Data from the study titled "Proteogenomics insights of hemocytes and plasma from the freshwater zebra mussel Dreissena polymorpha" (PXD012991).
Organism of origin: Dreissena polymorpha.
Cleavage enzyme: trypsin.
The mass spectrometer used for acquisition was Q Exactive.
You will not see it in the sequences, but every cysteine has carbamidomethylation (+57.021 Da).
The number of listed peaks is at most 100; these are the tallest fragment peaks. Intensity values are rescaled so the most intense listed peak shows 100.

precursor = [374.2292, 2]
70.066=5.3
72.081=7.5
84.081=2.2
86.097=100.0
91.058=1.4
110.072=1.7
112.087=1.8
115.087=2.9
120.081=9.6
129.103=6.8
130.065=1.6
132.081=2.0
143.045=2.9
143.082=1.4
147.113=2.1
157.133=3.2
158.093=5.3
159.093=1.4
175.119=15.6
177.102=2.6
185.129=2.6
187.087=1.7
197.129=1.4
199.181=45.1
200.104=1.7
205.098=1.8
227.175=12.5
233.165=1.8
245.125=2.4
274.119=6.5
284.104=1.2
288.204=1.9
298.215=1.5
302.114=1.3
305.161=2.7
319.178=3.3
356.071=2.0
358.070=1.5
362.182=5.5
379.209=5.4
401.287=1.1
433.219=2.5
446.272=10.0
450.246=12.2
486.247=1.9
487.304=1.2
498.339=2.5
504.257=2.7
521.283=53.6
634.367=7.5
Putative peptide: LLAAGFR
Assignment confidence: confident
Mods: none
Error: -0.1 ppm
Intensity explained: 80%
Cleavages seen: 5 of 6
Protein: Aspartyl aminopeptidase (DPMN_074403, A0A9D3YJQ0)
Position in protein: 35-41
Species: Dreissena polymorpha
Order not shown by the fragments: G5-F6
Peaks accounted for: 86.097 -> imm L/I, 521.283 -> y5, 199.181 -> a2, 175.119 -> y1, 227.175 -> b2, 450.246 -> y4, 120.081 -> imm F, 634.367 -> y6, 362.182 -> y3-NH3, 379.209 -> y3, 158.093 -> y1-NH3, 157.133 -> int. LA-CO, 115.087 -> int. AA-CO, 305.161 -> y2-NH3, 504.257 -> y5-NH3, 177.102 -> int. GF-CO, 185.129 -> int. LA, 433.219 -> y4-NH3, 205.098 -> int. GF, 112.087 -> imm R-NH3, 200.104 -> int. AAG, 298.215 -> b3, 143.082 -> int. AA